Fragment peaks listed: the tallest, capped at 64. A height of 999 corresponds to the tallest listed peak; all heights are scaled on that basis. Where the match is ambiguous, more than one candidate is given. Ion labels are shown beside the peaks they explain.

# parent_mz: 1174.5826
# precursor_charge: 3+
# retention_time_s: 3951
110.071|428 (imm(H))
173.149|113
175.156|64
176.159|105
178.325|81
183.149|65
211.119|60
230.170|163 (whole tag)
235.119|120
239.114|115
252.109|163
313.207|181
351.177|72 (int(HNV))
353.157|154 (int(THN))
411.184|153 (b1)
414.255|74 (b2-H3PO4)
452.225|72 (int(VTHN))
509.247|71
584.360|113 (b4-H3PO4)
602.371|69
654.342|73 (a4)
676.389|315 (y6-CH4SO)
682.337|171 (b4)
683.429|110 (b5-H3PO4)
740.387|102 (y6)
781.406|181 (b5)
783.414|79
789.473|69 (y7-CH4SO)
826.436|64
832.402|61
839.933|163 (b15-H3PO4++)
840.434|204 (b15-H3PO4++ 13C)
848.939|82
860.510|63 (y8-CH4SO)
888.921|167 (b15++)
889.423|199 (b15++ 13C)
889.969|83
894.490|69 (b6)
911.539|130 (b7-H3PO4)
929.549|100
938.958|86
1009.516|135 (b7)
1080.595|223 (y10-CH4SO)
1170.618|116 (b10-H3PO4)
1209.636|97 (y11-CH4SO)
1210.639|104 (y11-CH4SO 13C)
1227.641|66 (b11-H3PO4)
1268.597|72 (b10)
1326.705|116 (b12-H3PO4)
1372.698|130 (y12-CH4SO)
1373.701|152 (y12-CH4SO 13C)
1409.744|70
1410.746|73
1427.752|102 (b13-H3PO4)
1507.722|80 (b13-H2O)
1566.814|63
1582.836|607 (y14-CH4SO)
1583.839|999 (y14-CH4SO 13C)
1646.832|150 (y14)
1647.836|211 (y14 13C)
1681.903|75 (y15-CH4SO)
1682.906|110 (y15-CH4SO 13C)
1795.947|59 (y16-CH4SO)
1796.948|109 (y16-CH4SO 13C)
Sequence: (tmt)-T(ph)TGIVLDSGDGVTHNVPIYEGYALPHAIM(ox)R, probability 90%
Modifications: a TMT 6/10/11-plex tag on the N-terminus, phosphorylation on T1 and oxidation on M29
Theoretical neutral mass: 3520.7265 Da
Bond coverage: 9 of 29
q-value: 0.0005
Precursor neutral mass: 3520.726 Da

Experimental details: The sample was obtained from Mus musculus. Sample details: strain: C57BL/6J; material: quadriceps muscle; extract: TiO2 phosphopeptide enrichment (acetyl-lysine flow-through); sex: female; mixed groups: young, aged, aged + Corylin, pooled reference. Proteins were subjected to digestion with trypsin. Instrument: Orbitrap Fusion Lumos.